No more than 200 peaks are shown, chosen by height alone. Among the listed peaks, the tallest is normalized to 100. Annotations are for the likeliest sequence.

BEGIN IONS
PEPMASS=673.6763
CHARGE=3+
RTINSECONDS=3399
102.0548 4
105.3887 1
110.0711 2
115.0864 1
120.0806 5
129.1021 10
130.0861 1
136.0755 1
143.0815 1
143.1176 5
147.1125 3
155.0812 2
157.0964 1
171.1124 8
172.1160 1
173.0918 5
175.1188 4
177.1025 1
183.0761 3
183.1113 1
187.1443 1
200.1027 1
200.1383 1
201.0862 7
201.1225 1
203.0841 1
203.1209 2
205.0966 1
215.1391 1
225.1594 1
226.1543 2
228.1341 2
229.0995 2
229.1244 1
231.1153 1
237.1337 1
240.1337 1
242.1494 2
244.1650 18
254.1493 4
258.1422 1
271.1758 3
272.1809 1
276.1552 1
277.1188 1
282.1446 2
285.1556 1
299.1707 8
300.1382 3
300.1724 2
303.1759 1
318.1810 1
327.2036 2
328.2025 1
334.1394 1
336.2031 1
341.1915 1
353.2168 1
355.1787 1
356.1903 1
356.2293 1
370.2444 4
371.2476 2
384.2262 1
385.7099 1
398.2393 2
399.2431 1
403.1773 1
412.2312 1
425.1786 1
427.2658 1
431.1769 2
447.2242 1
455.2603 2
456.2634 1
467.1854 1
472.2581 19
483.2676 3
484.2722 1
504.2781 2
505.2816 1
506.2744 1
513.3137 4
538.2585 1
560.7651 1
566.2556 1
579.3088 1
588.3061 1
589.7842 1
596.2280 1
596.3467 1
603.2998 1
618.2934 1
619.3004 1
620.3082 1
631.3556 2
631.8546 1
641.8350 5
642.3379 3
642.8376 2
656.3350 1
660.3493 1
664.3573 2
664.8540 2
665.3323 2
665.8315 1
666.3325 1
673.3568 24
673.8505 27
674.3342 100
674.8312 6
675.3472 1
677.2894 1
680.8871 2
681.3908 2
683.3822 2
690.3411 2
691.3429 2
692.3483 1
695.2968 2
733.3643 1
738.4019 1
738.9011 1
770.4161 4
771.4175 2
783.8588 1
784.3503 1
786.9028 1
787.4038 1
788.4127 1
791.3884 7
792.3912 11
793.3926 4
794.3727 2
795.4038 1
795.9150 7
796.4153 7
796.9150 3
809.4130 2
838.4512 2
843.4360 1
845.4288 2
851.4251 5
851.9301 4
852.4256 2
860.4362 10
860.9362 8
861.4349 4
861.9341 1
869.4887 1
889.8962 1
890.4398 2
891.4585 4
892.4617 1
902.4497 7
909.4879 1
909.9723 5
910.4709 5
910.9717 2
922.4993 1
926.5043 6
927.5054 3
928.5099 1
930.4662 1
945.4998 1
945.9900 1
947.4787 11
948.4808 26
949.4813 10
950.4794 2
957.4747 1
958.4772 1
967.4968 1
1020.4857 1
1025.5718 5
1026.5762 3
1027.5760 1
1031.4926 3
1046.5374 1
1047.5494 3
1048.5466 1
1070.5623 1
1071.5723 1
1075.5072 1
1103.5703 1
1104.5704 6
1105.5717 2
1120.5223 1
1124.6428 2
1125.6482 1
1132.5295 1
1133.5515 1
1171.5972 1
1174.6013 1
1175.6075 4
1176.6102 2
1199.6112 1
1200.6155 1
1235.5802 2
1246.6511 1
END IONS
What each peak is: 129.1021: y(1)-H2O | 860.4362: y(17)^2 | 860.9362: y(17)^2 M+1 | 795.9150: y(16)^2 | 201.0862: b(2) | 796.4153: y(16)^2 M+1 | 926.5043: y(10) | 1025.5718: y(11) | 173.0918: a(2) | 909.9723: y(18)^2 | 910.4709: y(18)^2 M+1 | 851.4251: y(17)-H2O^2 | 770.4161: y(8) | 851.9301: y(17)-H2O^2 M+1 | 102.0548: a(1) | 861.4349: y(17)^2 M+2 | 147.1125: y(1) | 183.0761: b(2)-H2O | 1026.5762: y(11) M+1 | 796.9150: y(16)^2 M+2 | 927.5054: y(10) M+1 | 483.2676: y(5) | 282.1446: b(3)-H2O | 1124.6428: y(12) | 852.4256: y(17)-H2O^2 M+2 | 631.3556: y(13)^2 | 110.0711: imm(H) | 910.9717: y(18)^2 M+2 | 683.3822: y(7) | 680.8871: y(14)^2 | 681.3908: y(14)^2 M+1 | 771.4175: y(8) M+1 | 596.3467: y(6) | 631.8546: y(13)^2 M+1 | 1132.5295: b(11)-H2O | 1125.6482: y(12) M+1 | 130.0861: y(1)-NH3 | 412.2312: y(4) | 200.1027: internal AAG | 738.4019: y(15)^2 | 341.1915: y(3) | 467.1854: internal N(deam)DVH | 787.4038: y(16)-NH3^2 | 861.9341: y(17)^2 M+3 | 385.7099: y(8)^2 | 869.4887: y(9) | 538.2585: b(10)-H2O^2 | 928.5099: y(10) M+2 | 484.2722: y(5) M+1 | 786.9028: y(16)-H2O^2 | 1027.5760: y(11) M+2 | 1075.5072: b(10)-H2O | 336.2031: internal VHV | 738.9011: y(15)^2 M+1
Putative peptide: EAVEN(deam)DVHVVGVSSLAAGHK - 0.98
Modified residues: deamidation on N5; Molecular formula: C86H139N25O31; Calculated monoisotopic mass: 2018.0069 Da; Precursor error: +0.1 ppm; Share of listed intensity explained: 23%; Bond coverage: 17 of 19; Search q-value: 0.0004

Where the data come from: The peptides come from proteins digested with trypsin. Fragmentation: HCD; instrument: Orbitrap Exploris 480.